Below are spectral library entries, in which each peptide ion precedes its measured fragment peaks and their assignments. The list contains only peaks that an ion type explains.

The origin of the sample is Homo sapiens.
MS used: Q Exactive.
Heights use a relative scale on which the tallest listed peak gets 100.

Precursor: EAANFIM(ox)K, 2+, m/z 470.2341
<84.045, 28> immonium E-H2O / <84.081, 43> immonium K-NH3 / <86.097, 100> immonium L/I / <87.056, 23> immonium N / <102.055, 24> a1 / <120.081, 27> immonium F
<129.103, 57> y1-H2O / <130.086, 20> y1-NH3 / <147.113, 51> y1 / <173.092, 58> a2 / <183.077, 35> b2-H2O / <201.087, 24> b2
<230.150, 23> y2-CH4SO / <276.141, 12> y2-H2O / <294.148, 60> y2 / <368.157, 21> b4-H2O / <404.188, 11> internal-AANF / <407.233, 34> y3
<490.304, 15> y4-CH4SO / <515.225, 19> b5-H2O / <554.298, 40> y4 / <604.352, 12> y5-CH4SO / <668.342, 23> y5 / <675.379, 20> y6-CH4SO
<739.378, 20> y6
Probability correct: 99%

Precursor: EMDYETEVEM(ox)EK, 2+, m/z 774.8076
<129.102, 4> y1-H2O / <130.086, 4> y1-NH3 / <136.076, 100> immonium Y / <147.112, 11> y1 / <213.087, 8> internal-ET-H2O / <231.097, 4> internal-ET
<233.095, 51> a2 / <243.080, 26> b2-H2O / <247.075, 4> internal-MD / <251.102, 23> internal-DY-CO / <258.145, 7> y2-H2O / <261.090, 11> b2
<265.119, 4> internal-YE-CO / <277.086, 3> internal-EM(ox) / <279.098, 8> internal-DY / <293.113, 17> internal-YE / <358.106, 41> b3-H2O / <359.192, 5> y3-CH4SO
<376.114, 16> b3 / <408.140, 7> internal-DYE / <423.191, 20> y3 / <459.211, 5> internal-ETEV / <488.236, 7> y4-CH4SO / <521.174, 8> b4-H2O
<534.225, 8> y4-H2O / <539.183, 4> b4 / <552.232, 24> y4 / <587.305, 11> y5-CH4SO / <650.209, 4> b5-H2O / <651.297, 32> y5
<716.346, 4> y6-CH4SO / <762.327, 3> y6-H2O / <780.338, 23> y6 / <817.389, 27> y7-CH4SO / <881.391, 56> y7 / <946.440, 18> y8-CH4SO
<992.422, 15> y8-H2O / <1010.426, 38> y8 / <1109.506, 6> y9-CH4SO / <1173.494, 13> y9 / <1224.533, 14> y10-CH4SO / <1270.532, 4> y10-H2O
<1288.518, 19> y10
Probability correct: 99%

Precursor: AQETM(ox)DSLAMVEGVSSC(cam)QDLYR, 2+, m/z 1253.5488
<175.119, 25> y1 / <183.075, 8> b2-NH3 / <200.102, 16> b2 / <329.146, 11> b3 / <338.182, 16> y2 / <364.116, 6> internal-TM(ox)D
<430.194, 8> b4 / <451.265, 31> y3 / <493.158, 7> internal-ETM(ox)D / <559.214, 5> b5-H2O / <566.293, 10> y4 / <674.240, 8> b6-H2O
<692.259, 12> b6 / <694.358, 7> y5 / <761.279, 11> b7-H2O / <779.286, 8> b7 / <854.386, 14> y6 / <874.360, 16> b8-H2O
<892.374, 8> b8 / <941.415, 29> y7 / <945.392, 16> b9-H2O / <963.409, 16> b9 / <1028.445, 100> y8 / <1076.435, 10> b10-H2O
<1094.447, 10> b10 / <1127.516, 18> y9 / <1128.504, 7> y9 13C / <1184.537, 77> y10 / <1193.527, 8> b11 / <1295.562, 10> y11-H2O
<1313.573, 97> y11 / <1412.645, 74> y12 / <1543.684, 88> y13 / <1614.724, 91> y14 / <1814.828, 13> y16
Probability correct: 99%